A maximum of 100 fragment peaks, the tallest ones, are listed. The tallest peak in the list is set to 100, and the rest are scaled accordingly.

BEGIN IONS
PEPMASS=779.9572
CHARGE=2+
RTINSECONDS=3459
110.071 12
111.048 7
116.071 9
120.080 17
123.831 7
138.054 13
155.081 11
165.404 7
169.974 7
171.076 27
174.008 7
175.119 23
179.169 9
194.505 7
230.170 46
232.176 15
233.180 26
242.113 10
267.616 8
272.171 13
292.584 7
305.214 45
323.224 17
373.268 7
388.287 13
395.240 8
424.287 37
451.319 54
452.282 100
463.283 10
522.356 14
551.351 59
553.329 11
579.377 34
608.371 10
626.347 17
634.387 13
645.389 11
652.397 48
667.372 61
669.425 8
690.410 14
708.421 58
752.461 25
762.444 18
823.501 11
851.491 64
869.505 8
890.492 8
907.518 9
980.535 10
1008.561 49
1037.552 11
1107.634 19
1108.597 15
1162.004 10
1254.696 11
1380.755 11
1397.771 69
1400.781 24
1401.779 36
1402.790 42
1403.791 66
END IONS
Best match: [TMTpro]-FVTQAEGAK[TMTpro]
ID confidence: 99%
Mods: a TMTpro tag on the N-terminus and a TMTpro tag on K9
Theoretical neutral mass: 1557.9012 Da
Precursor error: -0.9 ppm
Share of listed intensity explained: 49%
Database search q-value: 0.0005
Protein: Apolipoprotein B-100 (APOB, P04114)
Location: 1035-1043
Precursor neutral mass: 1557.900 Da
Order not shown by the fragments: Q4-A5
Assignments: 451.319: y1, 522.356: y2, 579.377: y3, 708.421: y4, 907.518: y6, 1008.561: y7, 1107.634: y8, 452.282: b1, 551.351: b2, 652.397: b3, 851.491: b5, 980.535: b6, 1037.552: b7, 1108.597: b8, 690.410: y4-H2O, 890.492: y6-NH3, 634.387: b3-H2O, 762.444: b4-H2O, 424.287: a1, 823.501: a5, 120.080: F immonium, 305.214: cleaved tag

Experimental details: The sample was prepared from Homo sapiens. Enzyme: trypsin. The spectra come from Orbitrap Exploris 480, and fragmentation was by HCD.